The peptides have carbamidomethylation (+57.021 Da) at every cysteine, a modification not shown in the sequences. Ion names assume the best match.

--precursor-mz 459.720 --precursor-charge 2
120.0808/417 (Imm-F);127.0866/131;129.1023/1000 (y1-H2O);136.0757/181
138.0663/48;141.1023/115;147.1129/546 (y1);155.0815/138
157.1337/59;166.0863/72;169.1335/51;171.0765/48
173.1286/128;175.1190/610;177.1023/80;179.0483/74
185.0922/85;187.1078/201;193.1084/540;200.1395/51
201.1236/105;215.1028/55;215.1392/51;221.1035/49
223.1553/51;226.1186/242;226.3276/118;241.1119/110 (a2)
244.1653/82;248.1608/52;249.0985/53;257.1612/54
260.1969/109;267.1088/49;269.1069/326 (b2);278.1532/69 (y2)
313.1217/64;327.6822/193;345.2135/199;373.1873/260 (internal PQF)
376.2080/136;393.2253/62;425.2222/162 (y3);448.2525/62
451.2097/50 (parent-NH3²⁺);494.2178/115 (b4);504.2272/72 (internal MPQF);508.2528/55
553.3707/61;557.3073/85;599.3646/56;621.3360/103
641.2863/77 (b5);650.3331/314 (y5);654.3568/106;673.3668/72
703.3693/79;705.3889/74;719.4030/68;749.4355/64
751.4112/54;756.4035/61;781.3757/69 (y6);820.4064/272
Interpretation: HMPQFMK
Match confidence: 99%
Modifications: none
Elemental formula: C41H63N11O9S2
Bond coverage: 5 of 6
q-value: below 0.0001
From protein: Oligoribonuclease, mitochondrial (Rexo2, Q5U1X1)
Position in protein: 154-160
Species: Rattus norvegicus
Observed mass: 917.425 Da

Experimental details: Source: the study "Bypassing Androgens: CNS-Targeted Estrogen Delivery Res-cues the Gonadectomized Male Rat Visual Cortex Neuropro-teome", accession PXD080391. The analysed material came from Rattus norvegicus. Visual cortex homogenized in 8 M urea, reduced, alkylated, trypsin digested, C18 cleanup; nanoLC on PepMap Neo C18 with Orbitrap Exploris 480, positive mode, DDA (90 min gradient) and DIA (60 min, variable 8 m/z windows). The sample: strain: Brown Norway; material: visual cortex; treatment: orchiectomy. The protein sample was treated with trypsin for digestion. Mass spectrometer used: Orbitrap Exploris 480.